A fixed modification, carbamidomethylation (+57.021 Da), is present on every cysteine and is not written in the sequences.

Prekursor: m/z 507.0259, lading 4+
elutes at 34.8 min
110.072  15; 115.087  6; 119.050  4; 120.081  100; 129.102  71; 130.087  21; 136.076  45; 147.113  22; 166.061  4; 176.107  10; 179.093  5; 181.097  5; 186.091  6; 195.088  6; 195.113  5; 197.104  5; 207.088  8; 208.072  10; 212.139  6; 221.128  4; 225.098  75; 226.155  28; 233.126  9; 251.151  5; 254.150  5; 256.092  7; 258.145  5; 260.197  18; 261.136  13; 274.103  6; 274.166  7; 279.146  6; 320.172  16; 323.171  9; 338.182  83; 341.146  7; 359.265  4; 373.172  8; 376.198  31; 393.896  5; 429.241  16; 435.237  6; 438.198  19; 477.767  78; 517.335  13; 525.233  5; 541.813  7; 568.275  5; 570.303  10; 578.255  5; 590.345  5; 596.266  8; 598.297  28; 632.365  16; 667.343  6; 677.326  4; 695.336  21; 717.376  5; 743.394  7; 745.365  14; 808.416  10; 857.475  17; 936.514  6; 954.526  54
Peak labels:
| m/z | ion |
|---|---|
| 147.11 | y1 |
| 260.20 | y2 |
| 359.27 | y3 |
| 517.34 | y5 |
| 632.37 | y6 |
| 857.48 | y8 |
| 429.24 | y8^2 |
| 954.53 | y9 |
| 477.77 | y9^2 |
| 541.81 | y10^2 |
| 590.35 | y11^2 |
| 393.90 | y11^3 |
| 225.10 | b2 |
| 338.18 | b3 |
| 435.24 | b4 |
| 598.30 | b5 |
| 745.37 | b6 |
| 129.10 | y1-18 |
| 130.09 | y1-17 |
| 743.39 | y7-17 |
| 936.51 | y9-18 |
| 207.09 | b2-18 |
| 320.17 | b3-18 |
| 197.10 | a2 |
| 570.30 | a5 |
| 717.38 | a6 |
| 195.11 | int PP |
| 226.16 | int PK |
| 251.15 | int HL |
| 256.09 | int DSA-18 |
| 258.15 | int SAV |
| 274.10 | int DSA |
| 323.17 | int PPQ |
| 341.15 | int PQD |
| 373.17 | int DSAV |
| 438.20 | int PPQD |
| 525.23 | int PPQDS |
| 596.27 | int PPQDSA |
| 110.07 | immonium H |
| 120.08 | immonium F |
| 136.08 | immonium Y |
Leading candidate: SHLPYFTPKPPQDSAVIK (near certain)
Modifications: none | Error: +0.7 ppm | Explained intensity: 82%

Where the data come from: The sample is from Homo sapiens. The peptide ions were fragmented by HCD.